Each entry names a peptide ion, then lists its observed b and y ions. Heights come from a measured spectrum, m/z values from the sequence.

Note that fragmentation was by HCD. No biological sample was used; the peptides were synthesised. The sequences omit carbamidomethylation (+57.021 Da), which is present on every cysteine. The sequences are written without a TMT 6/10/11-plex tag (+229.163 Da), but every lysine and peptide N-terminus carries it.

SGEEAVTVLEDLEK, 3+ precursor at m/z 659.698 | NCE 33
- 309.7048 2% y3 2+
- 376.2757 72% y1
- 503.2663 5% b3
- 505.3183 100% y2
- 618.4024 43% y3
- 632.3089 23% b4
- 703.3460 55% b5
- 733.4293 59% y4
- 802.4144 46% b6
- 862.4719 53% y5
- 903.4621 40% b7
- 975.5560 28% y6
- 1002.5305 27% b8
- 1074.6244 3% y7
- 1115.6146 5% b9
- 1175.6721 3% y8
- 1244.6571 2% b10
- 1359.6841 5% b11

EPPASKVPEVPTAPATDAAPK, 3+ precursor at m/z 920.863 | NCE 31
- 359.2128 54% b1
- 376.2757 5% y1
- 456.2656 3% b2
- 473.3285 77% y2
- 500.2873 11% y8 2+
- 534.8263 11% b6 2+
- 535.8058 4% y9 2+
- 544.3656 15% y3
- 584.3605 54% b7 2+
- 615.4027 32% y4
- 624.3555 2% b4
- 632.8869 1% b8 2+
- 634.8560 16% y11 2+
- 684.3903 3% y12 2+
- 697.4082 65% b9 2+
- 711.3875 1% b5
- 730.4297 8% y5
- 746.9424 100% b10 2+
- 795.4688 6% b11 2+
- 797.4379 4% y14 2+
- 831.4774 11% y6
- 845.9926 20% b12 2+
- 846.9721 2% y15 2+
- 881.5112 57% b13 2+
- 902.5145 5% y7
- 930.0376 3% b14 2+
- 965.5562 7% b15 2+
- 999.5672 58% y8
- 1016.0800 3% b16 2+
- 1068.6454 4% b6
- 1069.1171 2% y17 2+
- 1070.6044 9% y9
- 1073.5934 18% b17 2+
- 1109.1119 9% b18 2+
- 1144.6306 18% b19 2+
- 1153.1620 5% y19 2+
- 1167.7137 16% b7
- 1171.6520 5% y10
- 1201.6884 45% y20 2+
- 1268.7048 56% y11
- 1367.7732 7% y12
- 1393.8091 5% b9
- 1492.8776 13% b10
- 1593.8685 15% y14
- 1690.9780 1% b12
- 1692.9370 1% y15
- 1762.0151 3% b13

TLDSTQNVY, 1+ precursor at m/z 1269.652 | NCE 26
- 331.2179 5% b1
- 444.3019 9% b2
- 559.3289 46% b3
- 646.3609 13% b4
- 747.4086 19% b5
- 875.4672 31% b6
- 939.4418 1% y8
- 989.5101 67% b7
- 1088.5785 100% b8

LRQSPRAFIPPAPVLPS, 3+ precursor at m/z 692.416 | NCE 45
- 203.1026 100% y2
- 316.1867 4% y3
- 343.2543 4% b1
- 484.3036 8% b6 2+
- 499.3554 4% b2
- 519.8221 4% b7 2+
- 593.3563 16% b8 2+
- 649.8984 25% b9 2+
- 698.4247 10% b10 2+
- 714.4460 1% b4
- 746.9511 13% b11 2+
- 782.4697 19% b12 2+
- 830.9961 5% b13 2+
- 880.5303 2% b14 2+
- 1037.6030 1% y10
- 1038.6370 1% b7
- 1185.7054 1% b8

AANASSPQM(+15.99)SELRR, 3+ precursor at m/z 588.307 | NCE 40
- 166.1137 2% y2 2+
- 175.1190 93% y1
- 222.6557 29% y3 2+
- 287.1770 18% y4 2+
- 301.2073 35% b1
- 330.6930 13% y5 2+
- 372.2444 35% b2
- 444.3041 9% y3
- 468.2400 5% y7 2+
- 486.2874 100% b3
- 516.7664 2% y8 2+
- 557.3245 91% b4
- 573.3467 4% y4
- 644.3565 91% b5
- 660.3787 13% y5
- 731.3885 85% b6
- 794.9012 2% b13 2+
- 935.4727 2% y7
- 956.4999 7% b8

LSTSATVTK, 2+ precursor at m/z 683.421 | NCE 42
- 343.2543 88% b1
- 376.2757 100% y1
- 430.2863 47% b2
- 477.3234 96% y2
- 531.3340 36% b3
- 576.3918 43% y3
- 618.3660 53% b4
- 677.4395 33% y4
- 689.4031 50% b5
- 748.4766 30% y5
- 790.4508 65% b6
- 835.5087 25% y6
- 889.5192 20% b7
- 936.5563 15% y7
- 990.5669 14% b8
- 1023.5884 35% y8

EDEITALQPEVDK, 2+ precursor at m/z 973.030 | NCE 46
- 359.2128 24% b1
- 376.2757 57% y1
- 474.2397 100% b2
- 491.3027 12% y2
- 590.3711 9% y3
- 603.2823 84% b3
- 716.3664 30% b4
- 719.4137 2% y4
- 816.4664 16% y5
- 817.4141 27% b5
- 888.4512 18% b6
- 1001.5353 4% b7

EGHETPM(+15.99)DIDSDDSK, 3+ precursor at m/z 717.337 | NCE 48
- 277.1502 54% b3 2+
- 341.6715 34% b4 2+
- 347.1845 4% y4 2+
- 359.2128 47% b1
- 376.2757 29% y1
- 392.1954 25% b5 2+
- 416.2343 88% b2
- 440.7217 6% b6 2+
- 463.3078 83% y2
- 553.2932 100% b3
- 578.3347 37% y3
- 682.3358 65% b4
- 693.3616 14% y4
- 780.3937 26% y5
- 783.3834 21% b5
- 895.4206 21% y6
- 1008.5047 4% y7
- 1123.5316 3% y8

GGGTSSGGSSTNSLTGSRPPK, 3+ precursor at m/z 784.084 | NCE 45
- 237.1679 4% y2 2+
- 285.6943 13% y3 2+
- 287.1917 24% b1
- 344.2131 14% b2
- 376.2757 100% y1
- 401.2346 18% b3
- 435.7716 5% y6 2+
- 473.3285 78% y2
- 502.2823 40% b4
- 570.3813 98% y3
- 586.3535 6% y9 2+
- 589.3143 27% b5
- 676.3463 20% b6
- 733.3678 22% b7
- 790.3893 35% b8
- 813.5144 6% y5
- 870.5359 9% y6
- 877.4213 30% b9
- 964.4533 15% b10
- 971.5836 17% y7
- 1171.6996 10% y9
- 1179.5439 10% b12
- 1285.7426 8% y10

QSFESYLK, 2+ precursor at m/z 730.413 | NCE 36
- 358.2288 100% b1
- 376.2757 96% y1
- 445.2608 47% b2
- 489.3598 47% y2
- 592.3292 29% b3
- 652.4232 31% y3
- 721.3718 98% b4
- 739.4551 75% y4
- 808.4039 48% b5
- 868.4977 34% y5
- 971.4672 52% b6
- 1015.5662 30% y6
- 1084.5513 47% b7
- 1102.5981 96% y7